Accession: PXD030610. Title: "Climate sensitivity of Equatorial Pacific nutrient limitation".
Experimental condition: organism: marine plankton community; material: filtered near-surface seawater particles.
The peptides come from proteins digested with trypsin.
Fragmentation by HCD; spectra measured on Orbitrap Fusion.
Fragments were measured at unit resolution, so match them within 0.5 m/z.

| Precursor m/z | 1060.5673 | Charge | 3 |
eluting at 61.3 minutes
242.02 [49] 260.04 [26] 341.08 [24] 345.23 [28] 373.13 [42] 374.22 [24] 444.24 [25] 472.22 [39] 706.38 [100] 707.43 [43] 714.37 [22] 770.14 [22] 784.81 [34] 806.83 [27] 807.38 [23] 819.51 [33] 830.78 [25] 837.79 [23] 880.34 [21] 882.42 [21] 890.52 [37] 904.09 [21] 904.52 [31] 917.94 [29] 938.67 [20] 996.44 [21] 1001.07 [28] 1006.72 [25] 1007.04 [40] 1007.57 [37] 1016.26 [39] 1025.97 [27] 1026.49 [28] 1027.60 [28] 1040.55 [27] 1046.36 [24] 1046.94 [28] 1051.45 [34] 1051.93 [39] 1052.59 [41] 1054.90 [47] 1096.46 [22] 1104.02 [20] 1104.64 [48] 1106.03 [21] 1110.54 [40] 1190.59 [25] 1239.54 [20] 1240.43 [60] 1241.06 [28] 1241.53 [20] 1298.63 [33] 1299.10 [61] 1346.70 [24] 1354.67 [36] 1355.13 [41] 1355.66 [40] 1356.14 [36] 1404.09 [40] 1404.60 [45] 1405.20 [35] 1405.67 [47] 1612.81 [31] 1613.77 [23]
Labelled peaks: no ion series assigned
Candidates: none found